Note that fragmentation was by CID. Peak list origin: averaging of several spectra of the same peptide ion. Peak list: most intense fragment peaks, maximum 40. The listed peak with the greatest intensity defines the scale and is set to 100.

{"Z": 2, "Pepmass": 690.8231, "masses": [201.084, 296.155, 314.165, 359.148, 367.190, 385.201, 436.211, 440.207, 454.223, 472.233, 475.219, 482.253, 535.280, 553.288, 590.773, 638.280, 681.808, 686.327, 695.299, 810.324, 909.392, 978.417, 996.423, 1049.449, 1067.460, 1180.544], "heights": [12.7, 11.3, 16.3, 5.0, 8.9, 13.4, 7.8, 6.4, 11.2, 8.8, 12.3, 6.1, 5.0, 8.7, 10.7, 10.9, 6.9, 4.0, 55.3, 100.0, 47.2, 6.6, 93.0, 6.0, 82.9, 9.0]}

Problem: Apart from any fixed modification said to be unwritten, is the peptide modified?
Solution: No reportable modification.

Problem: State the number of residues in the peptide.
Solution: Residues: 13.

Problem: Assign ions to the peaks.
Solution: b2+ at 201.084, b3-H2O+ at 296.155, b3+ at 314.165, SVDG internal at 359.148, b4-H2O+ at 367.190, b4+ at 385.201, b5-H2O+ at 454.223, b5+ at 472.233, y4+ at 475.219, b6-H2O+ at 553.288, y11++ at 590.773, y5+ at 638.280, precursor-H2O++ at 681.808, b7+ at 686.327, y6+ at 695.299, y7+ at 810.324, y8+ at 909.392, y9-H2O+ at 978.417, y9+ at 996.423, y10-H2O+ at 1049.449, y10+ at 1067.460, y11+ at 1180.544

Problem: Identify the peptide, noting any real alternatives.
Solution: EAIASVDGYNADR (prob. 99%)